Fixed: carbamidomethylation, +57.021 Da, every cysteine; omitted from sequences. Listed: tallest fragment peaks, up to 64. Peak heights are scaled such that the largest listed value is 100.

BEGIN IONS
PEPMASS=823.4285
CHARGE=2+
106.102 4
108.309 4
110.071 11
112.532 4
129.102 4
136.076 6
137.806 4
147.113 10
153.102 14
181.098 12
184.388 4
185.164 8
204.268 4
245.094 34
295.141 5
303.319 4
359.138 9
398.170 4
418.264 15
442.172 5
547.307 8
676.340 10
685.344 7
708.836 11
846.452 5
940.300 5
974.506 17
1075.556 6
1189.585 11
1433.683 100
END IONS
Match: VLPM(+15.99)NTGAEAVESALK (prob. 80%); VLP(+15.99)MNTGAEAVESALK (prob. 20%)
These differ only in where the modification sits.
Marked peaks for the first candidate: 147.11 [y1], 418.26 [y4], 547.31 [y5], 846.45 [y8], 974.51 [y10], 1075.56 [y11], 1189.59 [y12], 1433.68 [y14], 129.10 [y1-H2O], 708.84 [y14-NH3++], 185.16 [a2], 245.09 [internal PM(+15.99)], 359.14 [internal PM(+15.99)N]

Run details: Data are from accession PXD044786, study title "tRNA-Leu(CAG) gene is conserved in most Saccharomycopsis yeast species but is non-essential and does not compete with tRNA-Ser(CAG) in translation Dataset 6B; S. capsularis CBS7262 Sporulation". The sample was sourced from Saccharomycopsis capsularis. Sample details: strain: CBS7262; material: cells; treatment: sporulation conditions; medium: YM agar; time: 24 days at 25°C. The sample was digested using trypsin. Run on Q Exactive. Fragment m/z values are singly charged equivalents where a charge could be assigned, and as recorded otherwise.